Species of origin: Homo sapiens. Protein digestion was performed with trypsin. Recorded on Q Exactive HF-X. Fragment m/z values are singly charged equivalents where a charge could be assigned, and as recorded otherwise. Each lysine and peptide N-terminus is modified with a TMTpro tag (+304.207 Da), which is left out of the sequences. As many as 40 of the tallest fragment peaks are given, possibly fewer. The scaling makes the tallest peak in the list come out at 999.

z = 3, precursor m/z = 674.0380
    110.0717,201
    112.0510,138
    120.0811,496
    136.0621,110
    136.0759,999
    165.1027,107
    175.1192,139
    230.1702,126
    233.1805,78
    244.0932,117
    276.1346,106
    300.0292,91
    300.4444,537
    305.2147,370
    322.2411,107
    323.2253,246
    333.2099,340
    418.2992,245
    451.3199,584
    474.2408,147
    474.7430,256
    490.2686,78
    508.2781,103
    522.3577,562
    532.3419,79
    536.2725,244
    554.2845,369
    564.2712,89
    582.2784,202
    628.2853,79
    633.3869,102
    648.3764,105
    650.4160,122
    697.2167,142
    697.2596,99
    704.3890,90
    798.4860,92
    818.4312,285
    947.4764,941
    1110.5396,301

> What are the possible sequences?
LNDGNEYLFQAK - 99%

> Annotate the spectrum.
451.3199 (y1 +K), 522.3577 (y2 +A), 650.4160 (y3 +Q), 418.2992 (b1 +L), 532.3419 (b2 +N), 704.3890 (b4 +DG), 818.4312 (b5 +N), 947.4764 (b6 +E), 1110.5396 (b7 +Y), 633.3869 (y3-NH3), 244.0932 (internal-NE), 276.1346 (internal-FQ), 120.0811 (imm F), 136.0759 (imm Y), 305.2147 (whole tag)

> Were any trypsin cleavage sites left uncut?
No missed sites.

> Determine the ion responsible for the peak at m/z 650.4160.
The ion at m/z 650.4160 is y3, corresponding to the last 3 residues (QAK), charge 1+.